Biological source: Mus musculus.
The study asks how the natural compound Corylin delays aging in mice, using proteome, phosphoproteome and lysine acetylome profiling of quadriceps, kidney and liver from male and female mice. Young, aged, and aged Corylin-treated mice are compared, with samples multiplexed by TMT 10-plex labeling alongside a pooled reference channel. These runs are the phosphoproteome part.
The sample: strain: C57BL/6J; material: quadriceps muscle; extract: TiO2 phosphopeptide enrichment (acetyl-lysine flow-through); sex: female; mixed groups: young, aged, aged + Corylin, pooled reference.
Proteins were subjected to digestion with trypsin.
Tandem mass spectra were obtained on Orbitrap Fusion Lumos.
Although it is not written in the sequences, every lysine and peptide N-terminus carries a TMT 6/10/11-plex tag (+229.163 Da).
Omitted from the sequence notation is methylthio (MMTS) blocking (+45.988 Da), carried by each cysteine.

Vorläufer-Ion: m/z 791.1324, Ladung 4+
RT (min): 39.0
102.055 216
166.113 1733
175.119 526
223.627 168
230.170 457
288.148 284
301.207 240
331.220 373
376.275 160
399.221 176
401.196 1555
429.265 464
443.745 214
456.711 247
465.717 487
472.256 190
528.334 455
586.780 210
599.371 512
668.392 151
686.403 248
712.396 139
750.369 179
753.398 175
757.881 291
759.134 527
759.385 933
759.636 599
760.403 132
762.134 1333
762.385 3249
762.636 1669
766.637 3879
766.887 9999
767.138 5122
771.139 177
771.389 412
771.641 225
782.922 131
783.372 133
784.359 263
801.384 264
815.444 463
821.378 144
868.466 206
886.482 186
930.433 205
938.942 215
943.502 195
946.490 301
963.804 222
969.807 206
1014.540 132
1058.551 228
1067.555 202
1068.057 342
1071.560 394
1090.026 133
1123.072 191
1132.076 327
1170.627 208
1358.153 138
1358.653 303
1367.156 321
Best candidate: AQVASEAGAGVPRPSGASS(ph)LEEPEEDRR
Estimated confidence: 55%
Runners-up: AQVASEAGAGVPRPSGAS(ph)SLEEPEEDRR 35%; AQVASEAGAGVPRPS(ph)GASSLEEPEEDRR 10%
Localization is not certain.
Protein match: EH domain-binding protein 1-like protein 1 (Ehbp1l1, Q99MS7)
Protein positions: 1173-1200
Organism: Mus musculus
Precursor neutral mass: 3160.500 Da
Fragment matches, assuming the first:
102.055: immonium E
166.113: y2^2
175.119: y1
223.627: y3^2
230.170: intact tag
288.148: y4^2
301.207: b1
331.220: y2
401.196: y6^2
429.265: b2
456.711: y7-H2O^2
465.717: y7^2
528.334: b3
586.780: y9^2
599.371: b4
668.392: b5-H2O
686.403: b5
712.396: b13^2
766.637: precursor-H3PO4^4
766.887: precursor-H3PO4^4+i
767.138: precursor-H3PO4^4+2i
783.372: y6-H2O
784.359: y6-NH3
801.384: y6
815.444: b6
868.466: b17^2
886.482: b7
930.433: y7
943.502: b8
946.490: b19-H3PO4^2
1014.540: b9
1067.555: b21-H3PO4^2
1068.057: b21-H3PO4^2+i
1071.560: b10
1132.076: b22-H3PO4^2
1170.627: b11
1367.156: b26-H3PO4^2